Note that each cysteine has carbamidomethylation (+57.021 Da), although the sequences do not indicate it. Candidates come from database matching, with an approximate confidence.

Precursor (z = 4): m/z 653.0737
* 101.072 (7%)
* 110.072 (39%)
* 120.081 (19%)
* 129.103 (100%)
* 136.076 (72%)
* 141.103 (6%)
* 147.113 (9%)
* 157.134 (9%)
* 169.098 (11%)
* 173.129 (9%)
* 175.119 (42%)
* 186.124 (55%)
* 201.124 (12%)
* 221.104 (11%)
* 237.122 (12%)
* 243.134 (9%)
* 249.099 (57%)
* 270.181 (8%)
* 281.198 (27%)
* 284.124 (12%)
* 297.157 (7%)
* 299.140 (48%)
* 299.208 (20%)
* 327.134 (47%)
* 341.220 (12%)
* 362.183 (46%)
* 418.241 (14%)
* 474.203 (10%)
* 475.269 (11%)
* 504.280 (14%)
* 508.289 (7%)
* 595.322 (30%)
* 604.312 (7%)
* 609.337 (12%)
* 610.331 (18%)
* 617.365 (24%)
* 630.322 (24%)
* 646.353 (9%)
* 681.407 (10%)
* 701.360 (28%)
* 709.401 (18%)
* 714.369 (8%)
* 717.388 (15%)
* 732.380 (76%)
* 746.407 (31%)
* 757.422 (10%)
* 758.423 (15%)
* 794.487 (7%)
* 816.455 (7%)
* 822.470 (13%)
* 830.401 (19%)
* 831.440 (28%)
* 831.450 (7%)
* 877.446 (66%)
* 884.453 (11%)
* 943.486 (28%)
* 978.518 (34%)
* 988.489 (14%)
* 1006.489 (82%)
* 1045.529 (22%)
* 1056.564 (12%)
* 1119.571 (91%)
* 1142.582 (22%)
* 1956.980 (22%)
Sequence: EVRPQVLVTYDDNGGYGHPDHIK
Match confidence: probable
Precursor mass error: -0.5 ppm | Share of listed intensity explained: 19% | Neutral mass: 2608.266 Da
Labelled peaks: 147.113 = y1 | 609.337 = y5 | 610.331 = b5 | 709.401 = b6 | 129.103 = y1-18 | 297.157 = b5-17^2 | 201.124 = a2 | 681.407 = a6 | 101.072 = imm Q | 110.072 = imm H | 136.076 = imm Y

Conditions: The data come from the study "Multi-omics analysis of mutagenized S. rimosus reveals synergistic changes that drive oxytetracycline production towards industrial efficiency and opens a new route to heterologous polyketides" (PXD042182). Organism: Streptomyces rimosus subsp. rimosus. Protease for the digest: trypsin. The data come from Q Exactive HF. Multiply charged fragments may be listed at their singly charged m/z, since the data were charge-deconvoluted.